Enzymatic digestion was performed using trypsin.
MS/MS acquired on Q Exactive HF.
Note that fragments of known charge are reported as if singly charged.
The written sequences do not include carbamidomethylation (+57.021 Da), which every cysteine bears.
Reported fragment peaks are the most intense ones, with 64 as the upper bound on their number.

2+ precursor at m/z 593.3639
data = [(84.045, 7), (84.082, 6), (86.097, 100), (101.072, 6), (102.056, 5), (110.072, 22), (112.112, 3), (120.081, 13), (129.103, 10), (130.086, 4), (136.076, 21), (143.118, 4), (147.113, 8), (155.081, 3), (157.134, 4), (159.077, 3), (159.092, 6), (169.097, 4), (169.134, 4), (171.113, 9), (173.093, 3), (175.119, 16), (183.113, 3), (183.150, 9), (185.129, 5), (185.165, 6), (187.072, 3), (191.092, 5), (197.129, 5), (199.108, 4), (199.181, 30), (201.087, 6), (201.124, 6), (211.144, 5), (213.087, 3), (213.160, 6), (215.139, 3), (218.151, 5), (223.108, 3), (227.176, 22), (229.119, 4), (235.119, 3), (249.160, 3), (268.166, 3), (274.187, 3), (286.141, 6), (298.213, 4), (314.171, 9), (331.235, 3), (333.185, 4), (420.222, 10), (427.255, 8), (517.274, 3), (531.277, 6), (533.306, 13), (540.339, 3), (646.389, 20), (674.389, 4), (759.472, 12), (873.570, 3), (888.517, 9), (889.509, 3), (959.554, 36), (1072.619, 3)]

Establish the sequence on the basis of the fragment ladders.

The neutral mass is 1184.713 Da for the 2+ precursor at m/z 593.3639.

y series, read from the C-terminus, starting from water plus a proton (19.018):
y1 175.119: +156.101 = R
y3 333.185: +158.066 = possibly A + S, or G + T (order not shown)
y4 420.222: +87.037 = S
y5 533.306: +113.084 = L/I
y6 646.389: +113.083 = L/I
y7 759.472: +113.083 = L/I
y8 888.517: +129.045 = E
y9 959.554: +71.037 = A
Delta (MH+ - last y): 226.17 = perhaps L/I + L/I

b series, read from the N-terminus, beginning at a proton (1.007):
b2 227.176: +226.169 = perhaps L/I + L/I
b3 298.213: +71.037 = A
b4 427.255: +129.042 = E
b5 540.339: +113.084 = L/I

Combined: [226.169]AELLLS[158.066]R. These steps give only the mass of each gap. I and L are not distinguished.

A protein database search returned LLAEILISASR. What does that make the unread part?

226.169 Da is LL, whose residues add up to 226.168.
158.066 Da is AS, whose residues add up to 158.069.
The whole peptide comes to 1184.713 Da, against 1184.713 measured.

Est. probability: 99%
Fragment matches: 84.045 E-H2O immonium; 86.097 L/I immonium; 102.056 E immonium; 157.134 internal-LA-CO; 159.077 internal-SA; 173.093 internal-AE-CO; 175.119 y(1); 183.113 internal-IS-H2O; 185.129 internal-LA; 199.181 a(2); 201.087 internal-AE; 201.124 internal-IS; 227.176 b(2); 298.213 b(3); 314.171 internal-LAE; 333.185 y(3); 420.222 y(4); 427.255 b(4); 533.306 y(5); 540.339 b(5); 646.389 y(6); 759.472 y(7); 888.517 y(8); 959.554 y(9)